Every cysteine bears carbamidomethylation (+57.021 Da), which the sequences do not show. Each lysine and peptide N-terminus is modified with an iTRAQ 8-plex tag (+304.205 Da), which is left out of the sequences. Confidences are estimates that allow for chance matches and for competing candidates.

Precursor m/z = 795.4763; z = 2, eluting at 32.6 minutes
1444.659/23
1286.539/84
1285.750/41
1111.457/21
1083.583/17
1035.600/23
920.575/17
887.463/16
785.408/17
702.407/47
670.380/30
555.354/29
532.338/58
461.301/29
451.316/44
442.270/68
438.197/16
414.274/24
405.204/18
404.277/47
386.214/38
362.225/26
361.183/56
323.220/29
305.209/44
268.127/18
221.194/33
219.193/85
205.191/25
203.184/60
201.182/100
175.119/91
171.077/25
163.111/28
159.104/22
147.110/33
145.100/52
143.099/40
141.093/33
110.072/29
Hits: {"HLN(+0.98)DIQLK": 0.99}
Mods: deamidation on N3
Error: -1.1 ppm
Intensity explained: 21%
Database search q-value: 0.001
Stretches of unproven order: I5-L7
Fragment assignments: 110.07 [imm. H] | 305.21 [tag ion] | 414.27 [a1] | 442.27 [b1] | 451.32 [y1] | 555.35 [b2] | 670.38 [b3] | 785.41 [b4] | 920.58 [y5] | 1035.60 [y6]

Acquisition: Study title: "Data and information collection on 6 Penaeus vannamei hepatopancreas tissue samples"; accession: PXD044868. This sample is of Penaeus vannamei origin. Conditions of this sample: material: hepatopancreas; treatment: white spot syndrome virus infection; time: 12 h post infection. Proteolytic enzyme: trypsin. Spectra were acquired on Q Exactive HF.